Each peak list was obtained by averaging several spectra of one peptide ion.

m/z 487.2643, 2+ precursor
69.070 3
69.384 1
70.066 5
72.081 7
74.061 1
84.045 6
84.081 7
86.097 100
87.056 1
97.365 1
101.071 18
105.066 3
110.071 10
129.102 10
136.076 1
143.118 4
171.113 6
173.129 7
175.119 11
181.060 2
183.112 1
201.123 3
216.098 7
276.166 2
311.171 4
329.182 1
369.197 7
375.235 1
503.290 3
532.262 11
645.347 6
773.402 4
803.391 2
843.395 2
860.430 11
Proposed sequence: ISQLYGHR [99%]
Calculated mass: 972.5141 Da
Matched intensity: 77%
Backbone bonds with an ion: 6 of 7
Protein match: Lipopolysaccharide heptosyltransferase 3 (waaQ, P25742)
Organism: Escherichia coli
Identified fragments: imm. Q-NH3 84.045 | imm. L/I 86.097 | imm. Q 101.071 | imm. H 110.071 | imm. Y 136.076 | a2 173.129 | y1 175.119 | b2-H2O 183.112 | b2 201.123 | int SQ 216.098 | b3-H2O 311.171 | b3 329.182 | y3 369.197 | y4 532.262 | y5 645.347 | y6 773.402 | y7 860.430

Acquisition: Source species: Escherichia coli. Fragmentation was done with HCD.